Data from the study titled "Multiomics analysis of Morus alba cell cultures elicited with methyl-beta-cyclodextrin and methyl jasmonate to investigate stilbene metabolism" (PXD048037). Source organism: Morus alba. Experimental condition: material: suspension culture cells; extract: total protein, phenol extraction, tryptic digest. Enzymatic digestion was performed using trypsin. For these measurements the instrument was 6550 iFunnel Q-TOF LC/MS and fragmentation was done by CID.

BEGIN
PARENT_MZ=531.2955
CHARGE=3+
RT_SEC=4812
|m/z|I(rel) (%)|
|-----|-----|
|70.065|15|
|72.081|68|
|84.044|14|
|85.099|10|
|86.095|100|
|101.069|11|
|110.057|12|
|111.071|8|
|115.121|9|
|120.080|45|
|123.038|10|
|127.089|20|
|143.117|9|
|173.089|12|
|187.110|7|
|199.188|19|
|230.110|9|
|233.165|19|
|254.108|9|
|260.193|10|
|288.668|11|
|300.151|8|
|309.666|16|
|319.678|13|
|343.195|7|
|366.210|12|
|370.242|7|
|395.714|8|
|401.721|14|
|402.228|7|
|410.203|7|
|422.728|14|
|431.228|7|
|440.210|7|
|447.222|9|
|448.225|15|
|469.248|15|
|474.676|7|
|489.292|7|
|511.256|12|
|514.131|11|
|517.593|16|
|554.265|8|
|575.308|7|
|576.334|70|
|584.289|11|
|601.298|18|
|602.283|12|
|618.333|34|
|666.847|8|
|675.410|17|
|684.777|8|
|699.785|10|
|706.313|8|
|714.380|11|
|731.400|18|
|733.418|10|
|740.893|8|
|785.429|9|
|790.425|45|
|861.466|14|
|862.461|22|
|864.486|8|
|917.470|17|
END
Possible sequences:
* [Carbamyl]-KGELFLADVSTQLK: 25%
Annotated peaks: 72.081 V immonium | 84.044 E-H2O immonium | 86.095 L/I immonium | 101.069 Q immonium | 120.080 F immonium | 260.193 y2 | 288.668 y5++ | 309.666 b5++ | 343.195 int. TQL | 366.210 b6++ | 370.242 y3-H2O | 395.714 y7++ | 401.721 b7++ | 422.728 y8-NH3++ | 447.222 int. GELF | 576.334 y5 | 601.298 b5-NH3 | 618.333 b5 | 666.847 b12++ | 675.410 y6 | 714.380 b6-NH3 | 731.400 b6 | 785.429 b7-NH3 | 790.425 y7 | 861.466 y8 | 917.470 b8